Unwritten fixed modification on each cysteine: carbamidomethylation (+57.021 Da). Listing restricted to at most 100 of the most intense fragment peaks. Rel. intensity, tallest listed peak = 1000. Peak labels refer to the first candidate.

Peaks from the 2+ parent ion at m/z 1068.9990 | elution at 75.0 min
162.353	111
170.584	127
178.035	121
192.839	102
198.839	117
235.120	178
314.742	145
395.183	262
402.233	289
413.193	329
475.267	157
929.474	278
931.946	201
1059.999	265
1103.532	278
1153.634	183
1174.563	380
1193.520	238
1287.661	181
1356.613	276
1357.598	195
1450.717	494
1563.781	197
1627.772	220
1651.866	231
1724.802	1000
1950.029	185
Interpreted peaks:
1193.520,y11+
1356.613,y12+
1627.772,y15+
1724.802,y16+
413.193,b3+
395.183,b3-H2O+
1059.999,precursor-H2O++
ID: QFHPTGIYGAGCLITEGCR
Estimated probability: 60%
Next best: none of these - 40%

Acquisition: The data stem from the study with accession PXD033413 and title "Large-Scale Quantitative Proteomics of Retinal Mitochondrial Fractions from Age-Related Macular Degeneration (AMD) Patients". Biological source: Homo sapiens. Experimental condition: material: retinal pigment epithelium, organelle-enriched fraction; clinical group: early AMD (Minnesota Grading System stage 2). Digestion enzyme: trypsin. Acquisition instrument: Orbitrap Fusion Lumos.